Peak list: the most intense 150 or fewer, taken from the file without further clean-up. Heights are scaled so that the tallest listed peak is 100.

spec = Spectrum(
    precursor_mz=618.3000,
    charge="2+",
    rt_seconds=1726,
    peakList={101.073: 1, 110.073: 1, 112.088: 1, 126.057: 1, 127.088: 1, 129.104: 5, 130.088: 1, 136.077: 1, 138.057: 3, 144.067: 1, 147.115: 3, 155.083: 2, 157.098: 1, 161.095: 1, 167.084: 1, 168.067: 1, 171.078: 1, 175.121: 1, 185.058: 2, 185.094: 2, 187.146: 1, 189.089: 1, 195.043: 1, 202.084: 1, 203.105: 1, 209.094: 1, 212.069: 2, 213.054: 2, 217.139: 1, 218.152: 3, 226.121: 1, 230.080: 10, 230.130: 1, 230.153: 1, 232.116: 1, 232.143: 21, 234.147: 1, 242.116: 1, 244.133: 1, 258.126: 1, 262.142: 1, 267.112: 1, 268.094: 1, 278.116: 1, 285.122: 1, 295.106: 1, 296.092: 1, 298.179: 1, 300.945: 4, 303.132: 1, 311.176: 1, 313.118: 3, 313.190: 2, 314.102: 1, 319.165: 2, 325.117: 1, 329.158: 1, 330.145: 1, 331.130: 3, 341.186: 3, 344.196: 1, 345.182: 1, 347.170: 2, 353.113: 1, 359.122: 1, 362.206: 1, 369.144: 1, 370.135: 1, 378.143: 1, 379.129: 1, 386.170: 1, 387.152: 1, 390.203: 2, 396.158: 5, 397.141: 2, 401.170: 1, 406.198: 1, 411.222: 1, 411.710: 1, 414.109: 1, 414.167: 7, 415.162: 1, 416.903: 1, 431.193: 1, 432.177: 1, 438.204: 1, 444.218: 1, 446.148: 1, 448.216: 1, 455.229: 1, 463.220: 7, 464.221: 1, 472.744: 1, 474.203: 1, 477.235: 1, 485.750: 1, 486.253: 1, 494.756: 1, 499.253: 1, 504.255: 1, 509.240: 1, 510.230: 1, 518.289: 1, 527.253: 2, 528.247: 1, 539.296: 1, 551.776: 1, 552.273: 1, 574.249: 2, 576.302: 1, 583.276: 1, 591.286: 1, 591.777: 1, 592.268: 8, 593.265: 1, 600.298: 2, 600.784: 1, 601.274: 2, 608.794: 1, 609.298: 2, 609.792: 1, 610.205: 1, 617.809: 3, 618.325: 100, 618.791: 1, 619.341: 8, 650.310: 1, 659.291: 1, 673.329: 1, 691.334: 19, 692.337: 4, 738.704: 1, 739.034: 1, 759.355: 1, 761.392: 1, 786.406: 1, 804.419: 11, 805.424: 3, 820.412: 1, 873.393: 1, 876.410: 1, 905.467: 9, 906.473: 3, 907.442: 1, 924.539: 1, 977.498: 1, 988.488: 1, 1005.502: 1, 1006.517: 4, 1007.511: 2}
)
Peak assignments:
m/z 147.115: y1
m/z 262.142: y2
m/z 319.165: y3
m/z 406.198: y4
m/z 463.220: y5
m/z 592.268: y6
m/z 691.334: y7
m/z 804.419: y8
m/z 905.467: y9
m/z 1006.517: y10
m/z 230.080: b2
m/z 331.130: b3
m/z 432.177: b4
m/z 129.104: y1-H2O
m/z 130.088: y1-NH3
m/z 244.133: y2-H2O
m/z 574.249: y6-H2O
m/z 673.329: y7-H2O
m/z 786.406: y8-H2O
m/z 494.756: y10-H2O^2
m/z 551.776: y11-H2O^2
m/z 212.069: b2-H2O
m/z 213.054: b2-NH3
m/z 313.118: b3-H2O
m/z 314.102: b3-NH3
m/z 414.167: b4-H2O
m/z 527.253: b5-H2O
m/z 202.084: a2
m/z 303.132: a3
m/z 609.298: prec-H2O^2
m/z 185.094: internal-TT-H2O
m/z 203.105: internal-TT
m/z 464.221: y5 13C
m/z 552.273: y11-H2O^2 13C
m/z 692.337: y7 13C
m/z 805.424: y8 13C
m/z 906.473: y9 13C
Possible peptides:
  DNTTIVEGSGDK (very strong, 99%)
Formula: C49H82N14O23; Mass error: +14.3 ppm; Share of listed intensity explained: 35%; Cleavages seen: 10 of 11; Order not shown by the fragments: D1-N2

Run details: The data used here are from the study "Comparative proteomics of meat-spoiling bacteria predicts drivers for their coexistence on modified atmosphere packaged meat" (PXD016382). Sample conditions: material: bacterial cells; medium: meat simulation medium; time: exponential growth phase. Peptides were generated by digestion with trypsin. Setup: Q Exactive HF-X, HCD.